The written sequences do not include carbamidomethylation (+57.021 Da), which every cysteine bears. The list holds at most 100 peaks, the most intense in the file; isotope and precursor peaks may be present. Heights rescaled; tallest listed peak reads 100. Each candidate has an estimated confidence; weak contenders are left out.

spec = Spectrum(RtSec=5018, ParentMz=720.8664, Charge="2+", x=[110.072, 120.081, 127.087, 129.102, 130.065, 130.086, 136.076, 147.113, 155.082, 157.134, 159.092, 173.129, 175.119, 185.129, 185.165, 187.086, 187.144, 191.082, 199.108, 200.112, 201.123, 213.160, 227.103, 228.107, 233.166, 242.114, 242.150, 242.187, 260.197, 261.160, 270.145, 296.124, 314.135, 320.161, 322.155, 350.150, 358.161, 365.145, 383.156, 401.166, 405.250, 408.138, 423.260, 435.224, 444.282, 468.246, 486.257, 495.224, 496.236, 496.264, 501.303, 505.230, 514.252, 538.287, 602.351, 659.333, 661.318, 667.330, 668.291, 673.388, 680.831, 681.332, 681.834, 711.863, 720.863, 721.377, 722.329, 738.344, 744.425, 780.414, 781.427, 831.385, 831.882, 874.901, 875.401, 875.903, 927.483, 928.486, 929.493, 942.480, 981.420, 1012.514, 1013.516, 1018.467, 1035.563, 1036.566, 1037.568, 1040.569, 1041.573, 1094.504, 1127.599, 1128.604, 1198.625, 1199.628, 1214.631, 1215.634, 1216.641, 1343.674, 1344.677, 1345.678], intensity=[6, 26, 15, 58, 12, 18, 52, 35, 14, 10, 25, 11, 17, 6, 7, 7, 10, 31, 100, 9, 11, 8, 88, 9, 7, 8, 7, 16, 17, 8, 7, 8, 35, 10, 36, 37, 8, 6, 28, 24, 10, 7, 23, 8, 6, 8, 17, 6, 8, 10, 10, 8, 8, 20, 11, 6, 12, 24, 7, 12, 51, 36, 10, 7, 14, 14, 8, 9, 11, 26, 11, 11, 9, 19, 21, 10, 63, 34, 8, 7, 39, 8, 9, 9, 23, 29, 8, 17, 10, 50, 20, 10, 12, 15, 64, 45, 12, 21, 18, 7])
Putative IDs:
1) PESSIFIEDYLK (prob. 99%)
Modified residues: none; Calculated monoisotopic mass: 1439.7184 Da; Error: -0.1 ppm; Organism: Homo sapiens; Residues the ladder does not order: none
Labelled peaks: 120.081 (imm. F); 129.102 (y1-H2O); 130.086 (y1-NH3); 136.076 (imm. Y); 147.113 (y1); 173.129 (internal-SI-CO); 199.108 (a2); 200.112 (a2 iso1); 201.123 (internal-SI); 227.103 (b2); 228.107 (b2 iso1); 233.166 (internal-IF-CO); 242.187 (y2-H2O); 260.197 (y2); 261.160 (internal-IF); 296.124 (b3-H2O); 314.135 (b3); 358.161 (internal-IED); 383.156 (b4-H2O); 401.166 (b4); 405.250 (y3-H2O); 408.138 (internal-EDY); 423.260 (y3); 435.224 (internal-SSIF); 486.257 (a5); 496.236 (b5-H2O); 505.230 (internal-FIED); 514.252 (b5); 538.287 (y4); 661.318 (b6); 667.330 (y5); 711.863 (p-H2O^2+); 720.863 (p^2+); 780.414 (y6); 927.483 (y7); 928.486 (y7 iso1); 929.493 (y7 iso2); 1018.467 (b9); 1040.569 (y8); 1041.573 (y8 iso1); 1127.599 (y9); 1128.604 (y9 iso1); 1214.631 (y10); 1215.634 (y10 iso1); 1216.641 (y10 iso2); 1343.674 (y11); 1344.677 (y11 iso1); 1345.678 (y11 iso2)

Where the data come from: Organism of origin: Homo sapiens. The sample: material: bladder tissue; method: LC-MS/MS, Q Exactive HF. The fragments were produced by HCD.